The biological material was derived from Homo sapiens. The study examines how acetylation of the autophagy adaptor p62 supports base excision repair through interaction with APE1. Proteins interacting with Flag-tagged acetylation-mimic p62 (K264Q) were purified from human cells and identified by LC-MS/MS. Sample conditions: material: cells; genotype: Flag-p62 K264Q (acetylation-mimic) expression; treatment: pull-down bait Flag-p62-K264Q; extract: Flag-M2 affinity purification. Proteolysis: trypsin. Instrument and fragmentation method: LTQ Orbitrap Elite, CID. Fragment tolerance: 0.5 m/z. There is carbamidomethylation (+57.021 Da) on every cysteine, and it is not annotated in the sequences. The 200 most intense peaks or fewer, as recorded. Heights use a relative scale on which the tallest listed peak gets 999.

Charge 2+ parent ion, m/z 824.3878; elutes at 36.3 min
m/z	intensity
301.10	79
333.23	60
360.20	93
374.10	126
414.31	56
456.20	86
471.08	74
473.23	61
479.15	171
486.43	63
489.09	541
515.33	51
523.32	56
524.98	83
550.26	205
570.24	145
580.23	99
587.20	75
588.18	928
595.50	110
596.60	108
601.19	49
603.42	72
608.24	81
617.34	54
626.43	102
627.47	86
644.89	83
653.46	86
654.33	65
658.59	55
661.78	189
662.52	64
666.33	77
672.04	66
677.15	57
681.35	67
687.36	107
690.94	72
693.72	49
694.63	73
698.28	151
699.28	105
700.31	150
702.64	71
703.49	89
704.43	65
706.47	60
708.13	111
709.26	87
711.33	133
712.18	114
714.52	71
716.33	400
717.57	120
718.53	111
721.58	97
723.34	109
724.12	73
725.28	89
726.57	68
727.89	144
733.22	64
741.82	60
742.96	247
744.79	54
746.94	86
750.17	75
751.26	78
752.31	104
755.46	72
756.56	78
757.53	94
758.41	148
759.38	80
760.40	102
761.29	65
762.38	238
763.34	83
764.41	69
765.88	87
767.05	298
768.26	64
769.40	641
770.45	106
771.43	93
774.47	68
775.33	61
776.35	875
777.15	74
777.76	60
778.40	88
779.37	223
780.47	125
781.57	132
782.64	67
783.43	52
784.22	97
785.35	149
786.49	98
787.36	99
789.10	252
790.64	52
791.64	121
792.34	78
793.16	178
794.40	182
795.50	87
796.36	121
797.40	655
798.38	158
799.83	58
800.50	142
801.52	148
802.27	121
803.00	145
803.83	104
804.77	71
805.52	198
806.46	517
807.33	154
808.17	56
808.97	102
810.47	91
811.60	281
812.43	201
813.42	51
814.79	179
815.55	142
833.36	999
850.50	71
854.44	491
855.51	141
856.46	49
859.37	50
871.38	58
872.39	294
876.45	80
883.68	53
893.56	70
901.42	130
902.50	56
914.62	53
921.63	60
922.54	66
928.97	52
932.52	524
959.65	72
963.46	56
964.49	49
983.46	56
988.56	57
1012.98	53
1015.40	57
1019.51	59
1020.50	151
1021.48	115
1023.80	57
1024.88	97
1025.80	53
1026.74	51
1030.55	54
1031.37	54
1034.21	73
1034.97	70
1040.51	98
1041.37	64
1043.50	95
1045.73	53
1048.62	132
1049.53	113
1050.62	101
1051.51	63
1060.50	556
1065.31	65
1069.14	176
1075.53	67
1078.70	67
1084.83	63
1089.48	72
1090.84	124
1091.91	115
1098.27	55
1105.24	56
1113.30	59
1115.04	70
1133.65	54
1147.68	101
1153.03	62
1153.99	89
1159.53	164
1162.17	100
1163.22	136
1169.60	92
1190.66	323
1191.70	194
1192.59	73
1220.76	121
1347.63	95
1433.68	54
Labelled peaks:
* 479.15 = y4
* 550.26 = y5
* 776.35 = y7
* 833.36 = y8
* 932.52 = y9
* 1060.50 = y10
* 1159.53 = y11
* 580.23 = y11^2+
* 767.05 = y14^2+
* 360.20 = b3
* 489.09 = b4
* 588.18 = b5
* 716.33 = b6
* 872.39 = b8
* 1169.60 = b11
* 1043.50 = y10-NH3
* 471.08 = b4-H2O
* 570.24 = b5-H2O
* 698.28 = b6-H2O
* 797.40 = b7-H2O
* 854.44 = b8-H2O
* 855.51 = b8-H2O isotope
Suggested sequence: (fo)-SPFEVQVGPEAGM(ox)QK
Chance of being right: 0.85
Alternatives: -
PTMs: formylation on the N-terminus and oxidation on M13
Molecular formula: C71H110N18O25S
Mass error: +0.0 ppm
Intensity explained: 31%
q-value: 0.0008
Protein match: Filamin-B (FLNB, O75369)
Residues: 537-551
Observed mass: 1646.761 Da